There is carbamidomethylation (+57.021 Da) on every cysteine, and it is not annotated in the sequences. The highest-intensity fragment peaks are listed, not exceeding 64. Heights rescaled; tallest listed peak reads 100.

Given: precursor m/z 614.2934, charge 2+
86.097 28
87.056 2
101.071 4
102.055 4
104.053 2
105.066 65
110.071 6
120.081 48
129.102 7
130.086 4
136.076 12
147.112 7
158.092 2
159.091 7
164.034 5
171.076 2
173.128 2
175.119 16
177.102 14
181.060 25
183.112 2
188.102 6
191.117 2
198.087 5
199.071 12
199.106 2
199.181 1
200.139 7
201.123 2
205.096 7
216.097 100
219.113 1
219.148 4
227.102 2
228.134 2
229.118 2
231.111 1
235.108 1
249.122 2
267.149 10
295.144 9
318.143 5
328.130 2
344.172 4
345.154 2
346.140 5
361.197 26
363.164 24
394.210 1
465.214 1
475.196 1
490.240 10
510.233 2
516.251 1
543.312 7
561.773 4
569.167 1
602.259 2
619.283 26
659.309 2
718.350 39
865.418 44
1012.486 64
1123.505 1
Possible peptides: {"SQFFVEEWR": "confident"}
Modifications: none; Molecular formula: C58H78N14O16; Error: +0.2 ppm; Bond coverage: 7 of 8; From protein: Ubiquitin carboxyl-terminal hydrolase 48 (USP48, Q86UV5); Residues: 746-754; Precursor neutral mass: 1226.572 Da; Order not fixed by the main ion series: S1-Q2
Annotated peaks: y1 = 175.119, y2 = 361.197, y3 = 490.240, y4 = 619.283, y5 = 718.350, y6 = 865.418, y7 = 1012.486, b2 = 216.097, b3 = 363.164, b4 = 510.233, y1-NH3 = 158.092, y2-NH3 = 344.172, y4-NH3 = 602.259, y8-H2O(2+) = 561.773, b2-H2O = 198.087, b2-NH3 = 199.071, b3-H2O = 345.154, b3-NH3 = 346.140, a2 = 188.102, int(VE-CO) = 201.123, int(VE) = 229.118, int(FF-CO) = 267.149, int(FF) = 295.144, int(FFV) = 394.210, Q immonium = 101.071, E immonium = 102.055, F immonium = 120.081, W immonium = 159.091

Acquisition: Sample species: Homo sapiens. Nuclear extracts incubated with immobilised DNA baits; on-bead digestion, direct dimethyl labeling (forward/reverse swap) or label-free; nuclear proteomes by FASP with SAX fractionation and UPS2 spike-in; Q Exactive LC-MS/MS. Experimental condition: strain: K562; treatment: none (nuclear proteome); extract: nuclear extract, FASP digest; method: label-free, SAX fractionation; fraction: SAX pH 3. The experiment used HCD for fragmentation.